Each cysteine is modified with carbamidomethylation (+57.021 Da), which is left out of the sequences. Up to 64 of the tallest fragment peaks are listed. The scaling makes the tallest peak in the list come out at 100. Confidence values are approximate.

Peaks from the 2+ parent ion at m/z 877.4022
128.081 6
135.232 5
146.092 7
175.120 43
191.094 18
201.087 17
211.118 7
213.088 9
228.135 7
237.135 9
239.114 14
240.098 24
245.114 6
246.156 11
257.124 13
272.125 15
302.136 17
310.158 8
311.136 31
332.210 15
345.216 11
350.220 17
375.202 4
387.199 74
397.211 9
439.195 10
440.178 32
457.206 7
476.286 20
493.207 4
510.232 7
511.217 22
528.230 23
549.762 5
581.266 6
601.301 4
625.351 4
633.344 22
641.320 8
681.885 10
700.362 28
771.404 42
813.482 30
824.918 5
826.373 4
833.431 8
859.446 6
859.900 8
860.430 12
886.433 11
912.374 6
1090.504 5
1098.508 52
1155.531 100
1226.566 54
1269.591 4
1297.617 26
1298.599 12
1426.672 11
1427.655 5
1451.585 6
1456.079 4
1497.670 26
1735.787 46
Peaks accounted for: 175.12 y1 | 246.16 y2 | 375.20 y3 | 700.36 y6 | 771.40 y7 | 886.43 y8 | 1098.51 y10 | 549.76 y10 2+ | 1155.53 y11 | 1226.57 y12 | 1297.62 y13 | 1426.67 y14 | 1497.67 y15 | 257.12 b2 | 457.21 b4 | 239.11 b2-H2O | 240.10 b2-NH3 | 311.14 b3-NH3 | 439.20 b4-H2O | 440.18 b4-NH3 | 510.23 b5-H2O | 511.22 b5-NH3 | 581.27 b6-H2O | 201.09 internal AE | 213.09 internal PD | 272.13 internal AEA | 397.21 internal APVE
Top candidate: QQAEAAGPDDAPVEEAR (0.99)
PTMs: none
Formula: C71H112N22O30
Monoisotopic mass: 1752.7915 Da
Error: -0.9 ppm
Backbone bonds with an ion: 12 of 16
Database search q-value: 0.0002
Species: Streptomyces rimosus
Precursor neutral mass: 1752.790 Da

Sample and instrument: This one is from Streptomyces rimosus subsp. rimosus. The sample: material: cells. Digestion of the proteins employed trypsin. Instrument of acquisition: Q Exactive HF. Fragment peaks have been charge-reduced to 1+ wherever their charge could be determined.